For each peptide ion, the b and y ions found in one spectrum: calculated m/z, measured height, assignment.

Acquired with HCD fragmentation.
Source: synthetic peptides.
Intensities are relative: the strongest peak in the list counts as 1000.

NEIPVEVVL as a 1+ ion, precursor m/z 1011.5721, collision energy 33
231.170:160 = y2;244.093:1000 = b2;357.177:720 = b3;454.230:60 = b4;459.281:60 = y4;
655.403:250 = y6;682.341:100 = b6;781.409:80 = b7

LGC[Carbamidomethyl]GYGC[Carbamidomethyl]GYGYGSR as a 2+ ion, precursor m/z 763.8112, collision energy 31
171.113:80 = b2;175.119:90 = y1;262.151:50 = y2;319.172:220 = y3;331.143:170 = b3;
388.165:70 = b4;482.236:90 = y4;539.257:370 = y5;551.228:50 = b5;570.232:20 = y10²⁺;
598.743:20 = y11²⁺;608.250:20 = b6;678.758:100 = y12²⁺;702.321:130 = y6;707.269:40 = y13²⁺;
759.342:420 = y7;768.280:10 = b7;919.373:270 = y8;976.394:1000 = y9;1139.458:250 = y10;
1196.479:490 = y11;1356.510:40 = y12;1413.531:90 = y13

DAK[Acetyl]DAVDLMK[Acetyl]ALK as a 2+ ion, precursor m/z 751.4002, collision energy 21
147.113:220 = y1;187.071:30 = b2;260.197:100 = y2;331.234:230 = y3;357.177:830 = b3;
472.204:290 = b4;501.340:230 = y4;543.241:410 = b5;621.805:10 = b11²⁺;632.380:210 = y5;
642.309:330 = b6;658.368:950 = y11²⁺;693.887:50 = y12²⁺;745.464:160 = y6;757.336:60 = b7;
860.491:840 = y7;870.420:120 = b8;959.559:570 = y8;1001.461:110 = b9;1030.597:420 = y9;
1145.623:1000 = y10;1171.566:100 = b10;1242.604:100 = b11;1315.729:30 = y11;1355.688:150 = b12